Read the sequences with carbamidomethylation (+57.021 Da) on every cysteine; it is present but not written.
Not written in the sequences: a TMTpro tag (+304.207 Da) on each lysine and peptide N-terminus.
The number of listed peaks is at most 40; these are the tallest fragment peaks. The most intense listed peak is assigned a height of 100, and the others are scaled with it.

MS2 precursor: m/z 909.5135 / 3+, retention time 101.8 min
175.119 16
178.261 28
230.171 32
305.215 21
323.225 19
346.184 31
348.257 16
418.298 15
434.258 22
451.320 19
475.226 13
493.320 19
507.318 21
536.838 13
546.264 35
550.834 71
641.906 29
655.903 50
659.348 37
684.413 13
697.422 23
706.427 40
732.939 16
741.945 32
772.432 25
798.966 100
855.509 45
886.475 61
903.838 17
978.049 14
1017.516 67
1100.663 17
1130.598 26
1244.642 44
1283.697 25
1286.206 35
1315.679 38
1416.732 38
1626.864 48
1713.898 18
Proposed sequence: EKFSPLTANLMNLLAENGR 99%
Modified residues: only the fixed ones
Elemental formula: C108[13C]14H202N28[15N]4O35S
Theoretical neutral mass: 2725.5082 Da
Source protein: ATP synthase peripheral stalk subunit OSCP, mitochondrial (Atp5po, Q9DB20)
Ion assignments: y1 at 175.119; y3 at 346.184; y4 at 475.226; y5 at 546.264; y6 at 659.348; y7 at 772.432; y8 at 886.475; y9 at 1017.516; y10 at 1130.598; y11 at 1244.642; y12 at 1315.679; y13 at 1416.732; y15 at 1626.864; y16 at 1713.898; b1 at 434.258; b3++ at 507.318; b4 at 1100.663; b4++ at 550.834; b6++ at 655.903; b7++ at 706.427; b8++ at 741.945; b9++ at 798.966; b10++ at 855.509; b12++ at 978.049; b7-H2O++ at 697.422; b8-H2O++ at 732.939; precursor-NH3+++ at 903.838; cleaved tag at 305.215

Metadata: Sample origin: Mus musculus. The sample: material: heart. The peptides come from proteins digested with trypsin. Instrument: Orbitrap Fusion Lumos (fragmentation by HCD).